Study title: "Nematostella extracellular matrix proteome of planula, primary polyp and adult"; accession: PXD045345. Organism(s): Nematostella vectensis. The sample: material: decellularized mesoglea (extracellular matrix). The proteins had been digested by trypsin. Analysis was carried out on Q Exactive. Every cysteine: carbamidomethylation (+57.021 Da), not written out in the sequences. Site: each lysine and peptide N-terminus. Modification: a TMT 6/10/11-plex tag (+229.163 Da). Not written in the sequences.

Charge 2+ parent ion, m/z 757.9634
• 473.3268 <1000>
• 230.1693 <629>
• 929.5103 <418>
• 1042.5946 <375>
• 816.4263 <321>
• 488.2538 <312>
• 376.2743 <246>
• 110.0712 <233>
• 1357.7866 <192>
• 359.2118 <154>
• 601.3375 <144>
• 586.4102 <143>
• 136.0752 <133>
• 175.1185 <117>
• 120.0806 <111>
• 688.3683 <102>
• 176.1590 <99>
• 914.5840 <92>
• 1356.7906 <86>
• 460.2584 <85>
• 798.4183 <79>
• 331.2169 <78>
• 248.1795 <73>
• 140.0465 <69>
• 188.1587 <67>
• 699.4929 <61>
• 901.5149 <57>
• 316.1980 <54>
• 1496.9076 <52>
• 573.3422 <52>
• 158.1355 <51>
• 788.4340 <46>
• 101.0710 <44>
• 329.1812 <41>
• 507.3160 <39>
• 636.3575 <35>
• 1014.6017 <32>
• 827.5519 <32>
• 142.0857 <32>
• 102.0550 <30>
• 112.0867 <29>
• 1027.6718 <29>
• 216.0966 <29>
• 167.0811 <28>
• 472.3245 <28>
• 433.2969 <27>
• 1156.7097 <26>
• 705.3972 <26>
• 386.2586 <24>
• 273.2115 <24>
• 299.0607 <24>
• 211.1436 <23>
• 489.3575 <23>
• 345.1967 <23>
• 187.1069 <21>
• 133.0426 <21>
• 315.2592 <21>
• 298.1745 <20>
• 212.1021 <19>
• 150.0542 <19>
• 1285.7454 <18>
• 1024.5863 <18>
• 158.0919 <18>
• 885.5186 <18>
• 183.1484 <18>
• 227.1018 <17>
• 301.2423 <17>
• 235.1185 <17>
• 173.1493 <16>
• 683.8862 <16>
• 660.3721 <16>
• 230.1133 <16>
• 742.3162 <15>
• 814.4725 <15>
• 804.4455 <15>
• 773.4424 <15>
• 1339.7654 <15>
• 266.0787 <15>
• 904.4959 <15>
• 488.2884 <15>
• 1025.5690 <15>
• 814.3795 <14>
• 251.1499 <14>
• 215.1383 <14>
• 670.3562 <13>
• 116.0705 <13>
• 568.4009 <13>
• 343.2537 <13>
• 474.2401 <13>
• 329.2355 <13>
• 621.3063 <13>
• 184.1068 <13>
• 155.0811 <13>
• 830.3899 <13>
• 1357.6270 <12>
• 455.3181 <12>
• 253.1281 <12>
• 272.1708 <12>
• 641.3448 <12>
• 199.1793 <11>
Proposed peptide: EEISQLLPK
Chance of being right: 0.99
Chemical formula: C63[13C]8H121N13[15N]2O20; Bond coverage: 8 of 8; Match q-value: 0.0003; Residues whose order the peaks leave open: none
Fragment assignments: y1 = 376.2743 | y2 = 473.3268 | y3 = 586.4102 | y4 = 699.4929 | y5 = 827.5519 | y6 = 914.5840 | y7 = 1027.6718 | y8 = 1156.7097 | b1 = 359.2118 | b2 = 488.2538 | b3 = 601.3375 | b4 = 688.3683 | b5 = 816.4263 | b6 = 929.5103 | b7 = 1042.5946 | y2-H2O = 455.3181 | y3-H2O = 568.4009 | b4-H2O = 670.3562 | b5-H2O = 798.4183 | b7-H2O = 1024.5863 | b7-NH3 = 1025.5690 | a1 = 331.2169 | a2 = 460.2584 | a3 = 573.3422 | a4 = 660.3721 | a5 = 788.4340 | a6 = 901.5149 | a7 = 1014.6017 | internal-LP-CO = 183.1484 | internal-LP = 211.1436 | internal-SQ = 216.0966 | internal-ISQ = 329.1812 | imm. Q = 101.0710 | imm. E = 102.0550 | whole tag = 230.1693